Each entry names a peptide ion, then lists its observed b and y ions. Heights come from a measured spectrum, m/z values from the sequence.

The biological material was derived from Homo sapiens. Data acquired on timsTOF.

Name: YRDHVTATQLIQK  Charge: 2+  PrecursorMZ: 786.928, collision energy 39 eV
	388.255,1000 = y_3
	435.199,968 = b_3
	501.340,656 = y_4
	572.258,495 = b_4
	671.326,505 = b_5
	730.446,118 = y_6
	843.411,516 = b_7
	944.458,108 = b_8
	1185.601,559 = b_10
	1298.685,333 = b_11

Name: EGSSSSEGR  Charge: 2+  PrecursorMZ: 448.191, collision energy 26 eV
	361.183,1000 = y_3
	448.215,774 = y_4
	622.279,961 = y_6
	709.311,833 = y_7
	766.333,451 = y_8

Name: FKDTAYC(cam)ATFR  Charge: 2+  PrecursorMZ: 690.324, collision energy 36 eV
	276.171,537 = b_2
	391.198,578 = b_3
	423.235,106 = y_3
	492.245,399 = b_4
	494.272,408 = y_4
	563.282,188 = b_5
	654.303,417 = y_5
	726.346,106 = b_6
	817.366,1000 = y_6
	888.403,826 = y_7
	957.413,170 = b_8
	989.451,413 = y_8
	1058.461,220 = b_9
	1104.478,656 = y_9
	1205.530,128 = b_10
	1232.573,293 = y_10

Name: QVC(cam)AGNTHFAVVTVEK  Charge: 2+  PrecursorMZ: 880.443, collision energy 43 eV
	276.155,670 = y_2
	375.224,340 = y_3
	388.165,420 = b_3
	476.271,430 = y_4
	575.340,730 = y_5
	630.266,580 = b_6
	674.408,1000 = y_6
	868.373,840 = b_8
	892.514,800 = y_8
	1086.479,660 = b_10
	1244.663,480 = y_11

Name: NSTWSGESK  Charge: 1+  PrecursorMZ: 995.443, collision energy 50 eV
	234.145,1000 = y_2
	303.130,340 = b_3
	420.209,906 = y_4
	489.209,840 = b_4
	507.241,632 = y_5
	633.263,443 = b_6
	693.320,792 = y_6
	762.305,773 = b_7
	794.368,472 = y_7

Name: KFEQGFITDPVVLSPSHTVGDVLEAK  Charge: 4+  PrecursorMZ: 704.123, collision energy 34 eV
	347.193,148 = y_3
	369.184,167 = b_6++
	460.277,122 = y_4
	476.250,263 = b_8++
	533.272,141 = b_4
	533.764,268 = b_9++
	534.788,290 = y_10++
	559.345,194 = y_5
	582.290,263 = b_10++
	590.293,290 = b_5
	626.830,364 = y_12++
	631.824,199 = b_11++
	670.346,65 = y_13++
	674.372,105 = y_6
	726.888,1000 = y_14++
	731.393,57 = y_7
	737.362,352 = b_6
	776.422,263 = y_15++
	825.957,179 = y_16++
	830.462,57 = y_8
	850.446,223 = b_7
	874.483,356 = y_17++
	931.509,110 = y_9
	931.997,136 = y_18++
	951.493,167 = b_8
	982.520,184 = y_19++
	1039.062,268 = y_20++
	1066.520,359 = b_9
	1068.568,53 = y_10
	1252.653,105 = y_12
	1262.642,24 = b_11
	1339.685,22 = y_13
	1361.710,187 = b_12

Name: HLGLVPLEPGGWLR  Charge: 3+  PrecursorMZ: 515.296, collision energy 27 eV
	343.193,128 = y_6++
	421.256,368 = b_4
	520.324,836 = b_5
	531.304,240 = y_4
	562.317,578 = y_10++
	588.325,462 = y_5
	617.377,137 = b_6
	685.378,1000 = y_6
	685.385,623 = b_13++
	730.461,438 = b_7
	814.421,356 = y_7
	859.504,423 = b_8